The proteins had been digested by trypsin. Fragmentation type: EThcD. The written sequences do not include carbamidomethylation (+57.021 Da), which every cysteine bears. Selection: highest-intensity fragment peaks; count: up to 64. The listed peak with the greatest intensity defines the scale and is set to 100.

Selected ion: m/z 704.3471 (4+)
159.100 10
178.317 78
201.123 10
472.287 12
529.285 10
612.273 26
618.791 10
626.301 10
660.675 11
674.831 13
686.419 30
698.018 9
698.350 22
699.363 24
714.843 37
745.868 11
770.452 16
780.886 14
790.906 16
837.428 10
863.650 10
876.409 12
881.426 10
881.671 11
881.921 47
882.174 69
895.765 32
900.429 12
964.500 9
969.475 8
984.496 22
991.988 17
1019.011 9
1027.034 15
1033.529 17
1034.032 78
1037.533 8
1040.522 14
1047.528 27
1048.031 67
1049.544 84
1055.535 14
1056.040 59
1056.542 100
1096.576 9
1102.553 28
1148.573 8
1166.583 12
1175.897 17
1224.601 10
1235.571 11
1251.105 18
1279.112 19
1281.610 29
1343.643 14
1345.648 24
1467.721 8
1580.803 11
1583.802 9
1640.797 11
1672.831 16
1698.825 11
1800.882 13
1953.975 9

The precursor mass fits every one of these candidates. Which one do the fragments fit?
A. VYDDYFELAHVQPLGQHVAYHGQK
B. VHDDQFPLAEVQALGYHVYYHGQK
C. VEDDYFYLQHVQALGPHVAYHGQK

Choice B, VHDDQFPLAEVQALGYHVYYHGQK. Ion matches (b, y, c and z): 3 for A, 17 for B and 3 for C.

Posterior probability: 99%
Peaks accounted for: {"612.273": "c5", "626.301": "b11(2+)", "674.831": "z11(2+)", "790.906": "c14(2+)", "895.765": "c23(3+)", "900.429": "z23(3+)", "969.475": "c8", "1019.011": "c18(2+)", "1040.522": "c9", "1102.553": "z19(2+)", "1166.583": "z20(2+)", "1235.571": "z10", "1279.112": "c22(2+)", "1281.610": "z22(2+)", "1467.721": "c13", "1580.803": "c14", "1800.882": "c16"}